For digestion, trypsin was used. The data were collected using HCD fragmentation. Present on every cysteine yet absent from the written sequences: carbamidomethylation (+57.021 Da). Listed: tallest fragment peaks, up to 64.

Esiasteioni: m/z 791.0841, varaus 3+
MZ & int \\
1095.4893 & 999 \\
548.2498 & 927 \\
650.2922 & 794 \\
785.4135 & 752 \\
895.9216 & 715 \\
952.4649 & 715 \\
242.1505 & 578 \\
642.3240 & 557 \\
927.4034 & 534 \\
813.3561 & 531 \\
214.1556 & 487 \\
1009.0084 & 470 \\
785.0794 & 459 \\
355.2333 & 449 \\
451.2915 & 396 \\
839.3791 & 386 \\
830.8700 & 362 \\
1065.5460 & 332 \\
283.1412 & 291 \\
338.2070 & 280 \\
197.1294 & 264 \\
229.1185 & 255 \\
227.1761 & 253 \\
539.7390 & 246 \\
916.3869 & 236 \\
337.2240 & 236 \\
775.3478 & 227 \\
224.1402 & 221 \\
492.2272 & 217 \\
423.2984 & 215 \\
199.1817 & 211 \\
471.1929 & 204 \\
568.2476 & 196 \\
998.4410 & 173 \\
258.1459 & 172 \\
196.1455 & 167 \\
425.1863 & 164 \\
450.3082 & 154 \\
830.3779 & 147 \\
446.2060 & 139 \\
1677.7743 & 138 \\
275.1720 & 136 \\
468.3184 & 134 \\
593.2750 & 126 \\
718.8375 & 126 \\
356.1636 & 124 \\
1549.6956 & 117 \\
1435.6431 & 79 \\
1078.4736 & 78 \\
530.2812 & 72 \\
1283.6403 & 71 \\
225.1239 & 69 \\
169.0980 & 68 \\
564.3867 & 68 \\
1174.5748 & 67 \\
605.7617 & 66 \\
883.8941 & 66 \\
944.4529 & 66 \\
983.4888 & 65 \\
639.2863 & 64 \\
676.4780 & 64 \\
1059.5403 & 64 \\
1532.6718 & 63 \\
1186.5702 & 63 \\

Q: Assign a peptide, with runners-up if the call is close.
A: QLLILLQNCTDEGEREAIQK
Estimated probability: 99%
Competing matches: none found

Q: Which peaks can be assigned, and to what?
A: [(275.1720, "y2"), (1059.5403, "y9"), (530.2812, "y9^2+"), (1174.5748, "y10"), (1435.6431, "y12"), (1549.6956, "y13"), (775.3478, "y13^2+"), (1677.7743, "y14"), (839.3791, "y14^2+"), (895.9216, "y15^2+"), (952.4649, "y16^2+"), (1009.0084, "y17^2+"), (1065.5460, "y18^2+"), (242.1505, "b2"), (355.2333, "b3"), (468.3184, "b4"), (258.1459, "y2-17"), (1532.6718, "y13-17"), (830.3779, "y14-18^2+"), (830.8700, "y14-17^2+"), (224.1402, "b2-18"), (225.1239, "b2-17"), (337.2240, "b3-18"), (338.2070, "b3-17"), (450.3082, "b4-18"), (451.2915, "b4-17"), (676.4780, "b6-18"), (983.4888, "b17-18^2+"), (214.1556, "a2"), (785.0794, "precursor-18^3+"), (785.4135, "precursor-17^3+"), (199.1817, "internal LL-28"), (227.1761, "internal LL")]

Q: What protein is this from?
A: Ribonuclease P/MRP protein subunit POP5 (POP5, Q969H6), residues 121 to 140.

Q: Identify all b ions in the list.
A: b2, b3 and b4.

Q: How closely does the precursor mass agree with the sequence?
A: The m/z should be 791.0810 in theory, so the error is +3.9 ppm.